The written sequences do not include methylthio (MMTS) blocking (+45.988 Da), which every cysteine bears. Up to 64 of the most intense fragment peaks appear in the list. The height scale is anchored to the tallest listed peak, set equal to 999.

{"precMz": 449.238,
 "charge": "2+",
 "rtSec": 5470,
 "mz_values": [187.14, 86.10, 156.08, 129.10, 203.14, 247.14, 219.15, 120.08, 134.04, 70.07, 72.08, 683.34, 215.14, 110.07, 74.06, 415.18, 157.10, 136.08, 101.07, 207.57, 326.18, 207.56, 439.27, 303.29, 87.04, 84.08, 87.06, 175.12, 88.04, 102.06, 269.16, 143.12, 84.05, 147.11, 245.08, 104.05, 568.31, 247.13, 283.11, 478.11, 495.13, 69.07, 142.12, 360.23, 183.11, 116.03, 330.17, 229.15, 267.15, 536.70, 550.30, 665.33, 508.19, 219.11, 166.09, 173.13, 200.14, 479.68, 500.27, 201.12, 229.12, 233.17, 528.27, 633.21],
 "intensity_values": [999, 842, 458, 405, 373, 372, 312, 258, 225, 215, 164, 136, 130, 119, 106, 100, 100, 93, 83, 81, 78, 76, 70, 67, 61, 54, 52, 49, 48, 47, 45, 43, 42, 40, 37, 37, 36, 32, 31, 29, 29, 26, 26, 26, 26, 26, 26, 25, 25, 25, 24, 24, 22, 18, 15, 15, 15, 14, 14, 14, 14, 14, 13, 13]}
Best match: TLDELGIH
Reliability: near certain
Other contenders: none close
PTMs: none
Formula: C39H64N10O14
Monoisotopic mass: 896.4603 Da
Share of listed intensity explained: 48%
Backbone bonds with an ion: 6 of 7
Protein: 116 kDa U5 small nuclear ribonucleoprotein component (Eftud2, O08810)
Taxon: Mus musculus
Measured neutral mass: 896.461 Da
Order taken from the database: T1-L2
Marked peaks:
187.14  a2
86.10  Imm-L/I
156.08  y1
683.34  y6
215.14  b2
110.07  Imm-H
74.06  a1
415.18  int(DELG)
326.18  y3
439.27  y4
88.04  Imm-D
102.06  Imm-E
269.16  y2
84.05  Imm-E-H2O
245.08  int(DE)
568.31  y5
330.17  b3
550.30  y5-H2O
665.33  y6-H2O
201.12  int(LD-CO)
229.12  int(LD)

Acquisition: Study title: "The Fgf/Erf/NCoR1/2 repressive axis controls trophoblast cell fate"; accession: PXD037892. The biological material was derived from Mus musculus. The study asks how Fgf/Erk signalling inhibition in mouse trophoblast stem cells turns the repressor Erf into a partner of the NCoR1/2 co-repressor complex to drive differentiation. Flag-tagged Erf or Tbl1x was pulled down from nuclear extracts of PD0325901-treated cells and interactors were identified by mass spectrometry. These two runs are Tbl1x-3xFlag pull-downs after PD treatment. Conditions of this sample: strain: TSGFP trophoblast stem cell line; material: trophoblast stem cells; genotype: Tbl1x-3xFlag overexpression; treatment: PD0325901; dose: 3 µM; extract: anti-FLAG co-immunoprecipitation of nuclear extract, on-bead digest; method: Q Exactive HF. Cleaved with trypsin. MS2 fragmentation method: HCD.